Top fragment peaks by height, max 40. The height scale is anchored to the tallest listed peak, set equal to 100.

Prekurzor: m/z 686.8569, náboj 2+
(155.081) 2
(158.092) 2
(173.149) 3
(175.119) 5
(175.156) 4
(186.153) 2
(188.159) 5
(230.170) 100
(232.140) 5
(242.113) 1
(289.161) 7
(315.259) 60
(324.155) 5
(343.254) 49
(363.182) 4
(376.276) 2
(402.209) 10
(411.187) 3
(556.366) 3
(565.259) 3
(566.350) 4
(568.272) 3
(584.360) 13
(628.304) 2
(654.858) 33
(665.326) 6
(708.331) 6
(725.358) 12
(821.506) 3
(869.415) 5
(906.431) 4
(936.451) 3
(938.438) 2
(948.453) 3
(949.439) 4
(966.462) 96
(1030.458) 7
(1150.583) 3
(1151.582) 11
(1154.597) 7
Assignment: [+229.1629]-IPGSPPESM[+15.9949]GR [strong, 90%]
Monoisotopic mass: 1371.7019 Da; Precursor error: -2.0 ppm; Bonds covered: 4 of 10; Species: Homo sapiens
Interpreted peaks:
(155.081) 2 "none"
(158.092) 2 "y1-NH3"
(173.149) 3 "none"
(175.119) 5 "y1"
(175.156) 4 "none"
(186.153) 2 "none"
(188.159) 5 "none"
(230.170) 100 "intact tag"
(232.140) 5 "y2"
(242.113) 1 "int PGS"
(289.161) 7 "none"
(315.259) 60 "a1"
(324.155) 5 "int PPE"
(343.254) 49 "b1"
(363.182) 4 "none"
(376.276) 2 "none"
(402.209) 10 "y4-CH4SO"
(411.187) 3 "int SPPE"
(556.366) 3 "a4"
(565.259) 3 "int PGSPPE"
(566.350) 4 "b4-H2O"
(568.272) 3 "none"
(584.360) 13 "b4"
(628.304) 2 "y6-CH4SO"
(654.858) 33 "parent-CH4SO^2+"
(665.326) 6 "none"
(708.331) 6 "none"
(725.358) 12 "y7-CH4SO"
(821.506) 3 "none"
(869.415) 5 "y9-CH4SO"
(906.431) 4 "none"
(936.451) 3 "none"
(938.438) 2 "none"
(948.453) 3 "none"
(949.439) 4 "none"
(966.462) 96 "y10-CH4SO"
(1030.458) 7 "y10"
(1150.583) 3 "none"
(1151.582) 11 "none"
(1154.597) 7 "none"

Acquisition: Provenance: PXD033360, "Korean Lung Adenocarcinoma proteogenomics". Organism(s): Homo sapiens. Protein digestion was performed with trypsin. Mass spectrometer: Q Exactive. Fragmentation method: HCD.